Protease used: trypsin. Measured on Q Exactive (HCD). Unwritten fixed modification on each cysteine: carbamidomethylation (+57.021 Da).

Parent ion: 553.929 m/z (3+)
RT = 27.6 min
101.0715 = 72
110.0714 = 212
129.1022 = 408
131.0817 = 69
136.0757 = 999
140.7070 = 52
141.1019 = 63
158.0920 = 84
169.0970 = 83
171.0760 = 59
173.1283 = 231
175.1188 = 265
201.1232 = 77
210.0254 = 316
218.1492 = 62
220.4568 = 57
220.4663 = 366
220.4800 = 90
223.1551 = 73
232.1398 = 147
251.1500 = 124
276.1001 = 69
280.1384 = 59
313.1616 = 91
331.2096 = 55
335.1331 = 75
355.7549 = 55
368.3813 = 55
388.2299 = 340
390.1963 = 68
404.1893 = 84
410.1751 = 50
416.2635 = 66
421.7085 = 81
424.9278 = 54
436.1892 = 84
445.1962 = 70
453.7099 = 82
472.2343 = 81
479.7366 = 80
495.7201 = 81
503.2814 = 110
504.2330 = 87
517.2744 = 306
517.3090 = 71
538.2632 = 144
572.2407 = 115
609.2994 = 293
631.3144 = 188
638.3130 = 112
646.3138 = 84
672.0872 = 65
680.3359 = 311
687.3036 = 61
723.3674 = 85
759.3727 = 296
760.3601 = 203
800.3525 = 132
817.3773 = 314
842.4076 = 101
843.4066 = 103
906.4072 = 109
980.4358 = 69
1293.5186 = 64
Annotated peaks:
y1: 175.1188
y2: 232.1398
y3: 331.2096
y4: 388.2299
y5: 517.2744
y6: 646.3138
y7: 760.3601
y8: 817.3773
y9: 980.4358
b2: 251.1500
b5: 538.2632
b6: 609.2994
b7: 680.3359
b8: 843.4066
y1-NH3: 158.0920
y8-NH3: 800.3525
a2: 223.1551
internal YGN: 335.1331
H immonium: 110.0714
Y immonium: 136.0757
Top candidate: HIDTAAAYGNEEGVGR (confidence 99%)
Theoretical neutral mass: 1658.7649 Da
Backbone bonds with an ion: 12 of 15
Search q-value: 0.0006
Neutral mass: 1658.765 Da
Residues the ladder does not order: H1-I2, D3-A5